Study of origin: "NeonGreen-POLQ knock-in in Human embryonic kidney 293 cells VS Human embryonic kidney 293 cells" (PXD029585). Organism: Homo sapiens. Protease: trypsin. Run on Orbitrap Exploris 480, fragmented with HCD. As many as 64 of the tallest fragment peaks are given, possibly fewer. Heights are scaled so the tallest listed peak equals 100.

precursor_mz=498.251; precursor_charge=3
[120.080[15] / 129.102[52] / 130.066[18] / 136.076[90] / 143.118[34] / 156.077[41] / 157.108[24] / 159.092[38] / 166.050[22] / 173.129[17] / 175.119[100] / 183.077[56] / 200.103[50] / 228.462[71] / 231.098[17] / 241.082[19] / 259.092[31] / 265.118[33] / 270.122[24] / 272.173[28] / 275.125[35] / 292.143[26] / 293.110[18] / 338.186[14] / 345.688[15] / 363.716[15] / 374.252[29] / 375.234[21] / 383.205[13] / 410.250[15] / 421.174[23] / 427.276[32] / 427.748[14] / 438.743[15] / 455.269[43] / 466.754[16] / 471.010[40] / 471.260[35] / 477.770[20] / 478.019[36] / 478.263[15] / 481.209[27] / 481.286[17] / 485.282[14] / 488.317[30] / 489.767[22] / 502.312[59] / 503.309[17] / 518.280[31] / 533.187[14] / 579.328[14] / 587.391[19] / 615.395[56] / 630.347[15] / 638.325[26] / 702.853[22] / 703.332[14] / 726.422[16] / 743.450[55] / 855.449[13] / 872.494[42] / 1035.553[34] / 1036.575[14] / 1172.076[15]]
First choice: AQEEYEQIQAKR
Reliability: confident
Other contenders: none close
Formula: C63H101N19O23
Explained intensity: 41%
Cleavages seen: 8 of 11
Organism: Homo sapiens
Order not fixed by the main ion series: A1-Q2, A10-K11
Ions assigned: Imm-Y = 136.076, y1-H2O = 157.108, y1 = 175.119, b2-NH3 = 183.077, b2 = 200.103, y6-NH3(2+) = 363.716, y3 = 374.252, YEQ internal = 421.174, y7-H2O(2+) = 427.748, y4-NH3 = 485.282, y4 = 502.312, y8(2+) = 518.280, y5 = 615.395, y10-H2O(2+) = 638.325, y11-NH3(2+) = 702.853, y6-NH3 = 726.422, y6 = 743.450, y7 = 872.494, y8 = 1035.553